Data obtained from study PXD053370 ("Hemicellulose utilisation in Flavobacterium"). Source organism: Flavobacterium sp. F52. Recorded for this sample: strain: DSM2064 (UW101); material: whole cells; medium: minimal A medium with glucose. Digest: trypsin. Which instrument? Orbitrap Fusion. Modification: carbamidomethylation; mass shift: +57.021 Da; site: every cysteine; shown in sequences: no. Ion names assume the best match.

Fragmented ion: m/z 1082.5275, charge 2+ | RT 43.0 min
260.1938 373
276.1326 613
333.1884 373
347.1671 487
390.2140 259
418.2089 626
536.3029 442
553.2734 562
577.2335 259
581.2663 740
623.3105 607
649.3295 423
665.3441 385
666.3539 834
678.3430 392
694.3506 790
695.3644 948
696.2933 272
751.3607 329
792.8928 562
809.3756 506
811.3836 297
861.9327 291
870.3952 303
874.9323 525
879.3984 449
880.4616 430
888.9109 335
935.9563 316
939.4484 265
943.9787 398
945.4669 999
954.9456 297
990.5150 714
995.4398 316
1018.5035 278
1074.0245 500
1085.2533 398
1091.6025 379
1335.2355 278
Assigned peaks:
- 260.1938: y2+
- 536.3029: y4+
- 665.3441: y5+
- 990.5150: y8+
- 678.3430: y11++
- 1018.5035: y17++
- 276.1326: b3+
- 347.1671: b4+
- 418.2089: b5+
- 581.2663: b6+
- 694.3506: b7+
- 809.3756: b8+
- 879.3984: b16++
- 935.9563: y16-H2O++
- 870.3952: b16-H2O++
- 553.2734: a6+
- 666.3539: a7+
- 1074.0245: parent-NH3++
Rank 1: GAFAAYLDIDHPDIEEFLK
Est. probability: 99%
Modifications: none; Elemental formula: C101H146N22O31; Calculated mass: 2163.0524 Da; Error: -5.5 ppm; Share of listed intensity explained: 50%; Measured neutral mass: 2163.040 Da; Residues the ladder does not order: G1-A2, I9-H11, P12-I14, L18-K19